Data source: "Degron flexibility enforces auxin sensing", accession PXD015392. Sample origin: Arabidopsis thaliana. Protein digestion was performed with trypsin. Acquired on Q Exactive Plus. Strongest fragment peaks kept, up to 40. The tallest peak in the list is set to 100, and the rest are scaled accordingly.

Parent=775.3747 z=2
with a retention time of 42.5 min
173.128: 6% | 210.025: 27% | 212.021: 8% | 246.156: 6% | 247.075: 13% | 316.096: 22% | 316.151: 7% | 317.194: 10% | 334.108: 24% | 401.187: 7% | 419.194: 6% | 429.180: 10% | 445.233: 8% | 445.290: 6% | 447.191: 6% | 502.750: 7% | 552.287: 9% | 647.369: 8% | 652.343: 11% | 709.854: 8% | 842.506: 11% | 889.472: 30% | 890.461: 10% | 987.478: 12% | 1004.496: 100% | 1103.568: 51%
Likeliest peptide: MN(deam)SLVN(deam)NQAMKAAR (confidence 95%)
Elemental formula: C62H108N20O22S2 | Share of listed intensity explained: 84% | Bonds covered: 10 of 13 | Observed mass: 1548.735 Da | Order not shown by the fragments: N7-Q8, A9-M10, A13-R14
Identified fragments:
y9: 1004.496
y10: 1103.568
y8: 889.472
b3: 334.108
b3-H2O: 316.096
b2: 247.075
y9-NH3: 987.478
y12^2: 652.343
y3: 317.194
b4-H2O: 429.180
y10^2: 552.287
y6: 647.369
y13^2: 709.854
y8^2: 445.233
internal-N(deam)SL: 316.151
y9^2: 502.750
y2: 246.156
b4: 447.191
y4: 445.290
a4: 419.194